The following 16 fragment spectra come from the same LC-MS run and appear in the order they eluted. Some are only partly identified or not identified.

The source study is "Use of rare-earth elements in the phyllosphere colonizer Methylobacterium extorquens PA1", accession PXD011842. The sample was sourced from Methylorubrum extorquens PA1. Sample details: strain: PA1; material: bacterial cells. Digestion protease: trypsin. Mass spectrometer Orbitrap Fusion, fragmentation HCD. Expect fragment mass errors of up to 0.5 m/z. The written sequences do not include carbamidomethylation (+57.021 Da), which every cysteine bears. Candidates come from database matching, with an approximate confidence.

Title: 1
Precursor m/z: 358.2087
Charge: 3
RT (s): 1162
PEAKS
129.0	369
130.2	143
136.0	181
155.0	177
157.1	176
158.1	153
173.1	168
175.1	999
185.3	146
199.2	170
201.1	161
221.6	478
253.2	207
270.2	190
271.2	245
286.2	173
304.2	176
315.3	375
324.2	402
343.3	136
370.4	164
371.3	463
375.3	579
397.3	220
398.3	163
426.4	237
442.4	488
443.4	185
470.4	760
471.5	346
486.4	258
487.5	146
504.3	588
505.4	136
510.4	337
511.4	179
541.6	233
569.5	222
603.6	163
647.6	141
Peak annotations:
| m/z | ion |
|---|---|
| 175.1 | y1 |
| 304.2 | y2 |
| 375.3 | y3 |
| 504.3 | y4 |
| 270.2 | b2 |
| 371.3 | b3 |
| 470.4 | b4 |
| 569.5 | b5 |
| 286.2 | y2-H2O |
| 505.4 | y4 iso1 |
First choice: LRTVVEAER (confidence 0.90)

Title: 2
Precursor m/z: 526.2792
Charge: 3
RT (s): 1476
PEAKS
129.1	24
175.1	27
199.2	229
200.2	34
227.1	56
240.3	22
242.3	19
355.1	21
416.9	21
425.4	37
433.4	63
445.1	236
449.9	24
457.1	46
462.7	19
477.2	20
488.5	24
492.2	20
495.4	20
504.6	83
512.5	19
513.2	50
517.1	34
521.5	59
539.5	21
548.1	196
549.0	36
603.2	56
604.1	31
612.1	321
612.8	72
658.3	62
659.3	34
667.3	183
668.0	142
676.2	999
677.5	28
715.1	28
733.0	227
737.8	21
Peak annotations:
| m/z | ion |
|---|---|
| 175.1 | y1 |
| 425.4 | y6 2+ |
| 504.6 | y8 2+ |
| 548.1 | y9 2+ |
| 612.1 | y10 2+ |
| 676.2 | y11 2+ |
| 227.1 | b2 |
| 445.1 | y11-H2O 3+ |
| 199.2 | a2 |
| 667.3 | y11-H2O 2+ or y11-NH3 2+ |
First choice: LLQQSGTFRENQR (confidence 0.90)

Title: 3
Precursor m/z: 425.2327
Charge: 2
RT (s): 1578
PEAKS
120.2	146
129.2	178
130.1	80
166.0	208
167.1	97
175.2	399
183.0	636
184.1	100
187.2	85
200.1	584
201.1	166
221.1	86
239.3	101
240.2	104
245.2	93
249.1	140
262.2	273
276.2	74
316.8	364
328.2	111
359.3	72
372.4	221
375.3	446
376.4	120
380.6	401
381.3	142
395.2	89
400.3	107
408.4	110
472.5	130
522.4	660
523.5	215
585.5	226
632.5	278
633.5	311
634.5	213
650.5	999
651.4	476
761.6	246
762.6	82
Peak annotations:
| m/z | ion |
|---|---|
| 175.2 | y1 |
| 262.2 | y2 |
| 375.3 | y3 |
| 522.4 | y4 |
| 650.5 | y5 |
| 200.1 | b2 |
| 328.2 | b3 |
| 245.2 | y2-NH3 |
| 183.0 | b2-NH3 |
| 120.2 | F immonium |
| 376.4 | y3 iso1 |
| 523.5 | y4 iso1 |
| 651.4 | y5 iso1 |
First choice: AQQFLSR (confidence 0.90)

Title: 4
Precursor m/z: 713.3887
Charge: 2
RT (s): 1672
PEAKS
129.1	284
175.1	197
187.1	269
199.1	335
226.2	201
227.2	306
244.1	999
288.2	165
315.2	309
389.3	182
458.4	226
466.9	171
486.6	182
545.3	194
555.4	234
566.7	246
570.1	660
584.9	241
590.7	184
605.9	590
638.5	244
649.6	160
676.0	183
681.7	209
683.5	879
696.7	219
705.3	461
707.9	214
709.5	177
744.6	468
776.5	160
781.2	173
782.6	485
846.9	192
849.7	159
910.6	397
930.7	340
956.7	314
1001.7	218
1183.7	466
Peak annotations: nothing assigned
First choice: none found

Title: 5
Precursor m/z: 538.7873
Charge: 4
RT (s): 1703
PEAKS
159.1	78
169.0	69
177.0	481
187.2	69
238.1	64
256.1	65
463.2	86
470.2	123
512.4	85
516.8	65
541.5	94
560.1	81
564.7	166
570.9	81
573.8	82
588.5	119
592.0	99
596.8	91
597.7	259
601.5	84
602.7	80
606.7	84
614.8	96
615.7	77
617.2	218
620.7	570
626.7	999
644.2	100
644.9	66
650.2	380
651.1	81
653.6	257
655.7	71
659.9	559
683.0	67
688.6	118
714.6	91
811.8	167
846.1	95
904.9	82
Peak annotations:
| m/z | ion |
|---|---|
| 177.0 | y2 |
| 601.5 | b5 |
| 714.6 | b6 |
| 811.8 | b14 2+ |
| 541.5 | b14 3+ |
| 597.7 | b16 3+ |
| 626.7 | b17 3+ |
| 659.9 | b18 3+ |
| 688.6 | b19 3+ |
| 159.1 | y2-H2O |
First choice: SRPLFIHGDRNKEAPASVSA (confidence 0.85) / anything else (confidence 0.15)

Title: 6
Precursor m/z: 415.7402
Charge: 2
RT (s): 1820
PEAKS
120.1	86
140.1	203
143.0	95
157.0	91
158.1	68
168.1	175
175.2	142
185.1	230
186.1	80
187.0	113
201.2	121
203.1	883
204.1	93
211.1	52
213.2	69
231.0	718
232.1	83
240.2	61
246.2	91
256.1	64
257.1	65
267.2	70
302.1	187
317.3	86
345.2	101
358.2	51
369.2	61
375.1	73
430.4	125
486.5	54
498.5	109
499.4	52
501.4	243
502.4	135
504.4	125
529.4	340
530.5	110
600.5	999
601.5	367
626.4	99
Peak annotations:
| m/z | ion |
|---|---|
| 345.2 | y3 |
| 529.4 | y5 |
| 600.5 | y6 |
| 231.0 | b2 |
| 302.1 | b3 |
| 256.1 | y2-H2O |
| 213.2 | b2-H2O |
| 203.1 | a2 |
| 530.5 | y5 iso1 |
| 601.5 | y6 iso1 |
First choice: TEALAARV (confidence 0.60) / anything else (confidence 0.40)

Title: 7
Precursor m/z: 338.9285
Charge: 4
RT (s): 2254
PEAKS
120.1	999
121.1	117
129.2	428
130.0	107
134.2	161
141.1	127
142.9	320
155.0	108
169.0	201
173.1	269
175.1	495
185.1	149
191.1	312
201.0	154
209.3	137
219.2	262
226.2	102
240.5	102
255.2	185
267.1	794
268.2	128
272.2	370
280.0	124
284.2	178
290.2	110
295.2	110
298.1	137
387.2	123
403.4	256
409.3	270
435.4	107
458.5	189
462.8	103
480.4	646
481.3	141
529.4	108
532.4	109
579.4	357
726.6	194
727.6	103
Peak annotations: nothing assigned
First choice: no peptide assigned

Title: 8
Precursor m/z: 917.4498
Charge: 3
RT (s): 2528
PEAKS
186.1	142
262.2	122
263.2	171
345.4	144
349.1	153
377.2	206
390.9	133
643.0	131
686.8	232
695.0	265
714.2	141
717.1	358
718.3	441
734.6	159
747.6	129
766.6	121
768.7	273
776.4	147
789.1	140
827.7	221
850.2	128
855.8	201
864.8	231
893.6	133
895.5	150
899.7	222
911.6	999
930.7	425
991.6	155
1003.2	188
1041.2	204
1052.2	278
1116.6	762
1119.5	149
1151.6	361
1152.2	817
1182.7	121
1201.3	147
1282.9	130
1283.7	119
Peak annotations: nothing assigned
First choice: unidentified

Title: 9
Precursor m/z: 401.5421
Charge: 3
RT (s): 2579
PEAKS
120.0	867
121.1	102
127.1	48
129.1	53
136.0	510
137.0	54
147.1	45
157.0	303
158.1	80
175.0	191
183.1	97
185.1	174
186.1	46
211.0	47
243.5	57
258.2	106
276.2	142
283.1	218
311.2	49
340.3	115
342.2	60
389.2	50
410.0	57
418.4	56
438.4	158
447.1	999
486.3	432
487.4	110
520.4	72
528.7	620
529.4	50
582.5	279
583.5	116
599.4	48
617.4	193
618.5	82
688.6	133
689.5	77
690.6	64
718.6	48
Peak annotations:
| m/z | ion |
|---|---|
| 175.0 | y1 |
| 582.5 | y4 |
| 418.4 | y6 2+ |
| 447.1 | y7 2+ |
| 528.7 | y8 2+ |
| 718.6 | b6 |
| 157.0 | y1-H2O |
| 283.1 | a2 |
| 340.3 | a3 |
| 120.0 | F immonium |
| 136.0 | Y immonium |
| 583.5 | y4 iso1 |
First choice: FYGPRPFYR (confidence 0.85) / anything else (confidence 0.15)

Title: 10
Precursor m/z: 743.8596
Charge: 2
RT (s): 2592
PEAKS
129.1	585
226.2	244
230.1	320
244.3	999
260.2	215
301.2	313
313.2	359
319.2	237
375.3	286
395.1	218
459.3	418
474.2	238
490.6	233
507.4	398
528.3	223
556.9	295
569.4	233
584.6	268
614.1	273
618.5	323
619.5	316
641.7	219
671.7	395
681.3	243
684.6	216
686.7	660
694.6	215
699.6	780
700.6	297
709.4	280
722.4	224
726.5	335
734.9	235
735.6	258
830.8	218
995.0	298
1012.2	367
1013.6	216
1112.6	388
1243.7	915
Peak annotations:
| m/z | ion |
|---|---|
| 375.3 | y4 |
| 694.6 | y13 2+ |
| 260.2 | b2 |
| 1112.6 | b10 |
| 556.9 | b10 2+ |
| 129.1 | y1-H2O |
| 734.9 | precursor-H2O 2+ |
First choice: VCLDHGVSPFGNGK (confidence 0.50) / anything else (confidence 0.50)

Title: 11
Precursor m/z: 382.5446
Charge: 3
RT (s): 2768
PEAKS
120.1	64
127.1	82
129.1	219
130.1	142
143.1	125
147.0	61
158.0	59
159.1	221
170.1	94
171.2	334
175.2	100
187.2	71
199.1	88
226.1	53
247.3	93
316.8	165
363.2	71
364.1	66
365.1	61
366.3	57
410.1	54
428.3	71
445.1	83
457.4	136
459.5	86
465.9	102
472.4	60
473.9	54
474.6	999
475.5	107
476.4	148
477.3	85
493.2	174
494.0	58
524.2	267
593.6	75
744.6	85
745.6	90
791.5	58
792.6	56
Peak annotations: nothing assigned
First choice: not identified

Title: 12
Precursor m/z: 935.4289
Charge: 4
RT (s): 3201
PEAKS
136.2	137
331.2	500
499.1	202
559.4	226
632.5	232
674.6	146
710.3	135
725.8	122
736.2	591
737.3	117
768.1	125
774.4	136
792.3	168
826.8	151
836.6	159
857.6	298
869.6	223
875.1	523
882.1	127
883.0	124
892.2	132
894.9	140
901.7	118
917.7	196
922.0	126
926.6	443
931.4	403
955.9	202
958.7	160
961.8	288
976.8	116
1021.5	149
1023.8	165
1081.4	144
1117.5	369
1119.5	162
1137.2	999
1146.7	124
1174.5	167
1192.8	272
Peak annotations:
| m/z | ion |
|---|---|
| 331.2 | y3 |
| 710.3 | y6 |
| 857.6 | y7 |
| 1117.5 | y9 |
| 559.4 | y9 2+ |
| 1119.5 | y29 3+ |
| 499.1 | b4 |
| 1021.5 | b9 |
| 976.8 | b17 2+ |
| 1146.7 | b20 2+ |
| 875.1 | b23 3+ |
| 961.8 | b25 3+ |
| 1137.2 | b29 3+ |
| 1023.8 | y26 3+ or y17-H2O 2+ |
| 136.2 | Y immonium |
First choice: YGYDGDNHVKPASDRYLPKDESNPYFTYDPSK (confidence 0.90)

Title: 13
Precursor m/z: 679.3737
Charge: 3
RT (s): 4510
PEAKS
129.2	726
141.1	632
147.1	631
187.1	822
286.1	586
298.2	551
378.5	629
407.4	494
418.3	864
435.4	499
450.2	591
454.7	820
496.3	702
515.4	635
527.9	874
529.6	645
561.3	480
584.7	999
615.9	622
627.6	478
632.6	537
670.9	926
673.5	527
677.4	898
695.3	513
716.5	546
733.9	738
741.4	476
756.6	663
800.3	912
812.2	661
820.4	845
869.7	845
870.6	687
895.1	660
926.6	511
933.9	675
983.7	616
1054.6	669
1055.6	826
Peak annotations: nothing assigned
First choice: no peptide assigned

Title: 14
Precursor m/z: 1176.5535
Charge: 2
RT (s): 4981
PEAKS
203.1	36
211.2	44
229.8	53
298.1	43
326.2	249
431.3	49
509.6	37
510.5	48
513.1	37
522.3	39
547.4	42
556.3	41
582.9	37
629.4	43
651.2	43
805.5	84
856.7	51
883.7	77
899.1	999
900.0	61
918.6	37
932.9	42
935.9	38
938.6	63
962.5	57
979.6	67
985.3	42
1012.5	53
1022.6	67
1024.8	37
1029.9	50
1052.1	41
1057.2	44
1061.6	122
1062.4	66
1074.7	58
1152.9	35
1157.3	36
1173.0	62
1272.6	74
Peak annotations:
| m/z | ion |
|---|---|
| 431.3 | y4 |
| 805.5 | y8 |
| 899.1 | y17 2+ |
| 1061.6 | y20 2+ |
| 556.3 | b5 |
| 629.4 | y6-H2O |
| 203.1 | a2 |
First choice: TEPLDPPTDFSFTVSATDGQAR (confidence 0.85) / anything else (confidence 0.15)

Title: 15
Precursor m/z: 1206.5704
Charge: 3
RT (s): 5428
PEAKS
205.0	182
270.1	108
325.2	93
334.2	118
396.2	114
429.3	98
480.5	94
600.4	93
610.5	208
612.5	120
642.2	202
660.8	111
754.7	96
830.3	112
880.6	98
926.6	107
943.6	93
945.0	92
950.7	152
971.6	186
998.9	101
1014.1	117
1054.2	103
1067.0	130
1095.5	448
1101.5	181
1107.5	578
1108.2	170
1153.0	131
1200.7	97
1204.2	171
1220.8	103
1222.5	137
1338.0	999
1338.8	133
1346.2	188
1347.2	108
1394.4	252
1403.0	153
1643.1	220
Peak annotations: nothing assigned
First choice: no reliable match

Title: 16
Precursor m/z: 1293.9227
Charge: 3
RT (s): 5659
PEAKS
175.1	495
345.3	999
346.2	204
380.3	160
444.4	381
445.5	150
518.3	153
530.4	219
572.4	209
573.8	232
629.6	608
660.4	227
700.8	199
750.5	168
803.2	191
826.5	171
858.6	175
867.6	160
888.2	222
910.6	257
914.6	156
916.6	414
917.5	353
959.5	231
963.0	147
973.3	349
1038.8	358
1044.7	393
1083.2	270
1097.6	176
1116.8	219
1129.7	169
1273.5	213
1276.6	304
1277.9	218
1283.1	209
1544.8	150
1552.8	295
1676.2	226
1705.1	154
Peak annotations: nothing assigned
First choice: unknown